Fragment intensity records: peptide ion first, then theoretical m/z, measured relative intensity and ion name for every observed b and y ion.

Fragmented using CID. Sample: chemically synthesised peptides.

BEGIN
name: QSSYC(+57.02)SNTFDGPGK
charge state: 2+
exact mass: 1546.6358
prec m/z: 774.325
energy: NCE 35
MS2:
Ion at 301.187, int. 10.0 y3+
Ion at 358.208, int. 60.0 y4+
Ion at 466.193, int. 20.0 b4+
Ion at 473.235, int. 45.0 y5+
Ion at 620.304, int. 35.0 y6+
Ion at 623.264, int. 20.0 y11++
Ion at 626.224, int. 5.0 b5+
Ion at 666.780, int. 10.0 y12++
Ion at 710.296, int. 15.0 y13++
Ion at 721.352, int. 35.0 y7+
Ion at 835.394, int. 30.0 y8+
Ion at 922.427, int. 100.0 y9+
Ion at 1082.457, int. 75.0 y10+
Ion at 1190.442, int. 35.0 b10+
Ion at 1245.521, int. 20.0 y11+
Ion at 1332.552, int. 25.0 y12+
END

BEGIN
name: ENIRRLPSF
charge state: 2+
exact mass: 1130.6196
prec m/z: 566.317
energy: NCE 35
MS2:
Ion at 244.093, int. 2.5 b2+
Ion at 253.118, int. 7.5 y2+
Ion at 335.193, int. 22.5 b5++
Ion at 350.171, int. 27.5 y3+
Ion at 391.735, int. 10.0 b6++
Ion at 440.262, int. 5.0 b7++
Ion at 444.774, int. 12.5 y7++
Ion at 463.255, int. 7.5 y4+
Ion at 483.778, int. 45.0 b8++
Ion at 501.796, int. 100.0 y8++
Ion at 513.278, int. 7.5 b4+
Ion at 619.356, int. 17.5 y5+
Ion at 669.379, int. 5.0 b5+
END

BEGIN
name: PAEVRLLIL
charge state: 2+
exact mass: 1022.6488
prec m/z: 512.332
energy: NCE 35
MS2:
Ion at 169.097, int. 3.0 b2+
Ion at 245.186, int. 12.0 y2+
Ion at 298.140, int. 4.0 b3+
Ion at 333.700, int. 2.0 b6++
Ion at 358.270, int. 1.0 y3+
Ion at 390.242, int. 39.0 b7++
Ion at 397.208, int. 2.0 b4+
Ion at 446.784, int. 100.0 b8++
Ion at 553.309, int. 3.0 b5+
Ion at 627.455, int. 3.0 y5+
Ion at 666.393, int. 4.0 b6+
Ion at 726.524, int. 4.0 y6+
Ion at 779.477, int. 38.0 b7+
Ion at 855.566, int. 12.0 y7+
Ion at 892.561, int. 12.0 b8+
Ion at 926.603, int. 4.0 y8+
END

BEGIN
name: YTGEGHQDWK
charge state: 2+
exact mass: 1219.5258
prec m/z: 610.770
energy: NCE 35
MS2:
Ion at 265.118, int. 5.0 b2+
Ion at 333.192, int. 69.0 y2+
Ion at 385.683, int. 1.0 y6++
Ion at 448.219, int. 6.0 y3+
Ion at 450.204, int. 1.0 y7++
Ion at 451.182, int. 3.0 b4+
Ion at 478.715, int. 33.0 y8++
Ion at 529.239, int. 21.0 y9++
Ion at 537.717, int. 4.0 b9++
Ion at 576.278, int. 9.0 y4+
Ion at 645.263, int. 9.0 b6+
Ion at 713.337, int. 5.0 y5+
Ion at 770.358, int. 19.0 y6+
Ion at 773.321, int. 6.0 b7+
Ion at 888.348, int. 100.0 b8+
Ion at 899.401, int. 4.0 y7+
Ion at 956.422, int. 28.0 y8+
Ion at 1057.470, int. 3.0 y9+
Ion at 1074.427, int. 11.0 b9+
END

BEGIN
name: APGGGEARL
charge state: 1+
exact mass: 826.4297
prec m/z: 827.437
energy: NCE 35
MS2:
Ion at 340.162, int. 2.1 b5+
Ion at 359.240, int. 51.1 y3+
Ion at 469.204, int. 8.5 b6+
Ion at 540.241, int. 6.4 b7+
Ion at 545.304, int. 2.1 y5+
Ion at 602.326, int. 21.3 y6+
Ion at 659.347, int. 100.0 y7+
Ion at 696.342, int. 68.1 b8+
Ion at 756.400, int. 2.1 y8+
END

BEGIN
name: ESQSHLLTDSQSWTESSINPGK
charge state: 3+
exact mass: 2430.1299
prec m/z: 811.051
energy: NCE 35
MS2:
Ion at 301.187, int. 23.0 y3+
Ion at 308.177, int. 2.0 y6++
Ion at 341.661, int. 2.0 b6++
Ion at 345.140, int. 1.0 b3+
Ion at 351.693, int. 1.0 y7++
Ion at 398.203, int. 6.0 b7++
Ion at 415.230, int. 15.0 y4+
Ion at 416.214, int. 5.0 y8++
Ion at 448.727, int. 1.0 b8++
Ion at 466.738, int. 2.0 y9++
Ion at 506.241, int. 2.0 b9++
Ion at 528.314, int. 12.0 y5+
Ion at 549.757, int. 4.0 b10++
Ion at 559.777, int. 5.0 y10++
Ion at 569.231, int. 4.0 b5+
Ion at 603.293, int. 4.0 y11++
Ion at 613.786, int. 4.0 b11++
Ion at 615.346, int. 14.0 y6+
Ion at 657.302, int. 11.0 b12++
Ion at 667.323, int. 5.0 y12++
Ion at 682.315, int. 7.0 b6+
Ion at 702.378, int. 32.0 y7+
Ion at 710.839, int. 10.0 y13++
Ion at 750.342, int. 20.0 b13++
Ion at 768.352, int. 12.0 y14++
Ion at 795.400, int. 12.0 b7+
Ion at 800.866, int. 11.0 b14++
Ion at 831.421, int. 23.0 y8+
Ion at 865.387, int. 15.0 b15++
Ion at 875.418, int. 2.0 y16++
Ion at 896.447, int. 6.0 b8+
Ion at 908.903, int. 16.0 b16++
Ion at 931.960, int. 5.0 y17++
Ion at 932.468, int. 30.0 y9+
Ion at 952.419, int. 10.0 b17++
Ion at 1000.490, int. 7.0 y18++
Ion at 1008.961, int. 13.0 b18++
Ion at 1011.474, int. 7.0 b9+
Ion at 1044.006, int. 3.0 y19++
Ion at 1065.982, int. 100.0 b19++
Ion at 1098.506, int. 4.0 b10+
Ion at 1108.035, int. 3.0 y20++
Ion at 1114.509, int. 5.0 b20++
Ion at 1118.548, int. 11.0 y10+
Ion at 1143.019, int. 9.0 b21++
Ion at 1151.551, int. 3.0 y21++
Ion at 1205.580, int. 8.0 y11+
Ion at 1226.565, int. 5.0 b11+
Ion at 1313.597, int. 5.0 b12+
Ion at 1499.676, int. 2.0 b13+
END

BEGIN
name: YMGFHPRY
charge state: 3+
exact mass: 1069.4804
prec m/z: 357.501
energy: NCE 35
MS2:
Ion at 182.081, int. 2.0 y1+
Ion at 218.121, int. 2.0 y3++
Ion at 286.651, int. 5.0 y4++
Ion at 295.111, int. 7.0 b2+
Ion at 318.634, int. 4.0 b5++
Ion at 352.133, int. 19.0 b3+
Ion at 388.696, int. 100.0 y6++
Ion at 435.235, int. 8.0 y3+
Ion at 445.211, int. 4.0 b7++
Ion at 454.216, int. 33.0 y7++
END

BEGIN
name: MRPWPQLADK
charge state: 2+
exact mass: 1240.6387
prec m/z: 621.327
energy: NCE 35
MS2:
Ion at 262.140, int. 24.0 y2+
Ion at 288.149, int. 38.0 b2+
Ion at 333.177, int. 22.0 y3+
Ion at 334.671, int. 6.0 b5++
Ion at 385.202, int. 2.0 b3+
Ion at 398.700, int. 11.0 b6++
Ion at 429.229, int. 1.0 y7++
Ion at 446.261, int. 19.0 y4+
Ion at 455.242, int. 10.0 b7++
Ion at 477.756, int. 7.0 y8++
Ion at 490.760, int. 10.0 b8++
Ion at 548.274, int. 9.0 b9++
Ion at 555.806, int. 7.0 y9++
Ion at 571.281, int. 60.0 b4+
Ion at 574.320, int. 8.0 y5+
Ion at 668.334, int. 7.0 b5+
Ion at 671.372, int. 60.0 y6+
Ion at 796.392, int. 40.0 b6+
Ion at 857.452, int. 4.0 y7+
Ion at 909.476, int. 44.0 b7+
Ion at 954.504, int. 100.0 y8+
Ion at 980.513, int. 71.0 b8+
Ion at 1095.540, int. 78.0 b9+
END

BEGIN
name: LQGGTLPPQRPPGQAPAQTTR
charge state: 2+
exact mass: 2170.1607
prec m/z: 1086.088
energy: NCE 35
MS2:
Ion at 377.214, int. 3.0 y3+
Ion at 457.241, int. 2.0 b5+
Ion at 524.799, int. 4.0 b10++
Ion at 562.296, int. 4.0 y11++
Ion at 570.325, int. 6.0 b6+
Ion at 621.851, int. 2.0 b12++
Ion at 640.347, int. 3.0 y12++
Ion at 673.363, int. 22.0 y6+
Ion at 704.376, int. 2.0 y13++
Ion at 744.400, int. 15.0 y7+
Ion at 749.910, int. 5.0 b15++
Ion at 752.903, int. 5.0 y14++
Ion at 764.430, int. 1.0 b8+
Ion at 798.436, int. 1.0 b16++
Ion at 801.429, int. 56.0 y15++
Ion at 833.955, int. 2.0 b17++
Ion at 857.971, int. 14.0 y16++
Ion at 872.458, int. 7.0 y8+
Ion at 897.984, int. 3.0 b18++
Ion at 908.495, int. 4.0 y17++
Ion at 929.480, int. 8.0 y9+
Ion at 937.006, int. 4.0 y18++
Ion at 948.508, int. 2.0 b19++
Ion at 965.516, int. 9.0 y19++
Ion at 999.032, int. 5.0 b20++
Ion at 1026.533, int. 6.0 y10+
Ion at 1029.546, int. 6.0 y20++
Ion at 1048.590, int. 44.0 b10+
Ion at 1123.585, int. 100.0 y11+
Ion at 1145.643, int. 1.0 b11+
Ion at 1279.687, int. 3.0 y12+
Ion at 1299.717, int. 4.0 b13+
Ion at 1427.775, int. 18.0 b14+
Ion at 1498.812, int. 23.0 b15+
Ion at 1504.798, int. 3.0 y14+
Ion at 1601.851, int. 2.0 y15+
Ion at 1666.902, int. 7.0 b17+
Ion at 1794.961, int. 8.0 b18+
Ion at 1896.009, int. 2.0 b19+
Ion at 1997.056, int. 16.0 b20+
END